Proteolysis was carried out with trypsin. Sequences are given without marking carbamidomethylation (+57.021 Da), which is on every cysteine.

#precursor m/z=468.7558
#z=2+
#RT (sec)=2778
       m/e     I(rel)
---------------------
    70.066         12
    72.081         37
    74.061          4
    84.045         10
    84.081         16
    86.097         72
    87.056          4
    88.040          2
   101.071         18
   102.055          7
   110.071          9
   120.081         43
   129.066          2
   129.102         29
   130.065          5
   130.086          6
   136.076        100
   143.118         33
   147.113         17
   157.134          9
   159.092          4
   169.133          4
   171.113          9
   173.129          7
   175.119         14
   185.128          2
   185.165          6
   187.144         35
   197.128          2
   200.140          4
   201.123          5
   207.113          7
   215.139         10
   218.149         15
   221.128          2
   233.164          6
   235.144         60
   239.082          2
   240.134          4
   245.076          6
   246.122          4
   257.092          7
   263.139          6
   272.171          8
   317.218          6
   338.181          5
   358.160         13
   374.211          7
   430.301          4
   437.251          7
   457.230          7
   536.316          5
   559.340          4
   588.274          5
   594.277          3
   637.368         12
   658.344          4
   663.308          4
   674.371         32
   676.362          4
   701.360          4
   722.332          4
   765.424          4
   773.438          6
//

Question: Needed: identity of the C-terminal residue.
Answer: Lysine (K).

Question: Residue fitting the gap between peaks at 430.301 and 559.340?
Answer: Peak-to-peak difference 129.039; matches glutamate (E), residue mass 129.043.

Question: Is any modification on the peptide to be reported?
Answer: None to report.

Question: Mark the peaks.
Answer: 72.081 = imm(V) | 84.045 = imm(E-H2O) | 84.081 = imm(K-NH3) | 86.097 = imm(L/I) | 88.040 = imm(D) | 102.055 = imm(E) | 129.102 = y1-H2O | 130.086 = y1-NH3 | 136.076 = imm(Y) | 143.118 = VA-CO internal | 147.113 = y1 | 171.113 = VA internal | 200.140 = y2-H2O | 201.123 = y2-NH3 | 218.149 = y2 | 235.144 = a2 | 245.076 = DE internal | 263.139 = b2 | 317.218 = y3 | 358.160 = DEL internal | 430.301 = y4 | 457.230 = VDEL internal | 559.340 = y5 | 674.371 = y6 | 773.438 = y7

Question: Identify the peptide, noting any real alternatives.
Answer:
1. YVDELVAK: 0.99